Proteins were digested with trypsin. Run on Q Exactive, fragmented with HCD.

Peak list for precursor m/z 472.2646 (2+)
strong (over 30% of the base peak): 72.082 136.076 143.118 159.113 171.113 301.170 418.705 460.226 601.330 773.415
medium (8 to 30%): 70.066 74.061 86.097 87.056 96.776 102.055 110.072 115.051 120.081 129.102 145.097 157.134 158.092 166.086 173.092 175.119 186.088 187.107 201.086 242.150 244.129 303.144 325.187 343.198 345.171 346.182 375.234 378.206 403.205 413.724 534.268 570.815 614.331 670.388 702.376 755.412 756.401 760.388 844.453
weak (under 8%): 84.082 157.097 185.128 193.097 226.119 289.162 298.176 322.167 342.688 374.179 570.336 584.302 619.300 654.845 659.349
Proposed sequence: VAATPETVR 0.99
Precursor error: +1.3 ppm; Backbone bonds with an ion: 6 of 8; Residues the ladder does not order: P5-E6, T7-V8
Ion assignments: 70.066 = immonium P | 72.082 = immonium V | 74.061 = immonium T | 102.055 = immonium E | 143.118 = a2 | 145.097 = AT-CO internal | 158.092 = y1-NH3 | 171.113 = b2 | 173.092 = AT internal | 175.119 = y1 | 242.150 = b3 | 244.129 = y4-NH3 2+ | 301.170 = y5 2+ | 325.187 = b4-H2O | 342.688 = y6-H2O 2+ | 343.198 = b4 | 375.234 = y3 | 378.206 = y7-H2O 2+ | 413.724 = y8-H2O 2+ | 584.302 = y5-NH3 | 601.330 = y5 | 702.376 = y6 | 773.415 = y7 | 844.453 = y8